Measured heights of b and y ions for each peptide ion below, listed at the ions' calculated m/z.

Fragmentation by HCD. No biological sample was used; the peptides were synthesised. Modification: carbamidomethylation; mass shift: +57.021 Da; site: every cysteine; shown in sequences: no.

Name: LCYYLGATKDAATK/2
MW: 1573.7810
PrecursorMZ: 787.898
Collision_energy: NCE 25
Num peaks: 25
147.113 12 y1
248.160 17 y2
274.122 48 b2
319.198 5 y3
390.235 24 y4
437.185 29 b3
505.262 10 y5
569.809 7 y11++
600.249 26 b4
633.357 5 y6
651.340 43 y12++
713.333 14 b5
731.356 36 y13++
734.404 14 y7
770.354 12 b6
805.441 14 y8
841.391 7 b7
862.463 100 y9
975.547 57 y10
1138.610 29 y11
1185.561 17 b10
1256.598 2 b11
1301.674 33 y12
1327.635 10 b12
1428.683 5 b13

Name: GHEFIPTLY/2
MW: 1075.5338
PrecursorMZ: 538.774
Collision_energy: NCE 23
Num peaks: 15
182.081 94 y1
195.088 3 b2
295.165 68 y2
324.130 4 b3
341.171 4 b6++
391.695 16 b7++
396.213 3 y3
448.237 18 b8++
471.199 18 b4
493.266 63 y4
584.283 100 b5
606.350 1 y5
681.336 4 b6
782.383 68 b7
895.467 58 b8

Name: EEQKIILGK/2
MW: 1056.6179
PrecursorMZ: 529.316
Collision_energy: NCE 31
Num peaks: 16
147.113 33 y1
204.134 100 y2
259.092 12 b2
317.218 65 y3
387.151 5 b3
400.274 12 y7++
430.302 45 y4
464.795 3 y8++
515.246 6 b4
543.386 37 y5
628.330 23 b5
671.481 33 y6
741.414 17 b6
799.540 29 y7
854.498 10 b7
911.520 5 b8

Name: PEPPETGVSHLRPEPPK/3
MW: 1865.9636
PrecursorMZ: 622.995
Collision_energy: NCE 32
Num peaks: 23
147.113 15 y1
171.113 3 y3++
227.103 53 b2
244.166 16 y2
324.155 8 b3
341.218 47 y3
516.243 1 b10++
567.314 7 y5
608.844 5 y11++
650.836 58 b12++
659.367 18 y12++
699.362 18 b13++
723.415 4 y6
723.889 14 y13++
772.415 65 y14++
820.941 100 y15++
836.499 4 y7
885.463 4 y16++
973.558 4 y8
1060.590 8 y9
1216.680 3 y11
1300.664 7 b12
1317.727 3 y12

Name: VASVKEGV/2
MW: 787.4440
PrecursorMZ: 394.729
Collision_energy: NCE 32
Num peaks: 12
118.086 12 y1
171.113 44 b2
175.108 2 y2
258.145 14 b3
304.150 2 y3
336.190 2 b7++
357.213 5 b4
432.245 100 y4
531.314 20 y5
618.346 55 y6
671.372 18 b7
689.383 42 y7

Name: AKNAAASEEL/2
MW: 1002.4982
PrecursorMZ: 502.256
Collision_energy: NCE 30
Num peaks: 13
132.102 100 y1
200.139 10 b2
261.145 18 y2
314.182 6 b3
372.188 9 b8++
385.219 13 b4
456.257 24 b5
477.219 6 y4
527.294 38 b6
548.256 6 y5
614.326 15 b7
743.368 38 b8
872.411 51 b9

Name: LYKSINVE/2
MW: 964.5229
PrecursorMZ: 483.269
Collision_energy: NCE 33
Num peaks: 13
148.060 100 y1
247.129 34 y2
277.155 11 b2
360.208 6 b6++
361.172 3 y3
405.250 8 b3
492.282 20 b4
561.288 7 y5
605.366 11 b5
689.383 53 y6
719.409 48 b6
818.477 9 b7
852.446 25 y7